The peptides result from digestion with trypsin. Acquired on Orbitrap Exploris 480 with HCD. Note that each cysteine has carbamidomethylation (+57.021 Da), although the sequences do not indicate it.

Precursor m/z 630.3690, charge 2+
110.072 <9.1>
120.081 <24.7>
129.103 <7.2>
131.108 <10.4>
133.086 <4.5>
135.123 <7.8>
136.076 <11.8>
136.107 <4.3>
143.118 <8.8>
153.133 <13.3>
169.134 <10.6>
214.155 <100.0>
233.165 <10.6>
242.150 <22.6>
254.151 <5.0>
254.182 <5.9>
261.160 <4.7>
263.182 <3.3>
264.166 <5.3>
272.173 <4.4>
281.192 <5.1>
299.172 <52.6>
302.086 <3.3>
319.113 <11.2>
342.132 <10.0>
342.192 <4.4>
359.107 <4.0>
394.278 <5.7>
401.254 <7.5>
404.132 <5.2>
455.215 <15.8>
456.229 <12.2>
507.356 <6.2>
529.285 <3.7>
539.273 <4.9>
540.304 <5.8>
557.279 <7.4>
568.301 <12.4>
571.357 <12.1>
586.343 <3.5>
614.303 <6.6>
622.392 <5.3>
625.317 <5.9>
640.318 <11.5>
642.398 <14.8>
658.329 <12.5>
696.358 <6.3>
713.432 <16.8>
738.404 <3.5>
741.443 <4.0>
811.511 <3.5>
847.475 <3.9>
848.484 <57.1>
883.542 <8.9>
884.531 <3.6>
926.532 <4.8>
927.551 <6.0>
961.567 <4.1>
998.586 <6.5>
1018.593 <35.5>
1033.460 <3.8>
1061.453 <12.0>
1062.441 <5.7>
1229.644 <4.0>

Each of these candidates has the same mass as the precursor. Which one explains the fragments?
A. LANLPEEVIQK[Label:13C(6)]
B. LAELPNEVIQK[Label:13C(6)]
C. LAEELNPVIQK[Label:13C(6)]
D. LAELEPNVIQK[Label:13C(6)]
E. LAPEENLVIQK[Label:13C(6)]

A
A count of matched b and y ions gives 7 for A, 4 for B, 3 for C, 3 for D and 3 for E.

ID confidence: firm
Labelled peaks:
153.133: y1
281.192: y2
394.278: y3
622.392: y5
848.484: y7
961.567: y8
299.172: b3
135.123: y1-H2O
136.107: y1-NH3
263.182: y2-H2O
264.166: y2-NH3
455.215: int PEEV
568.301: int PEEVI
696.358: int PEEVIQ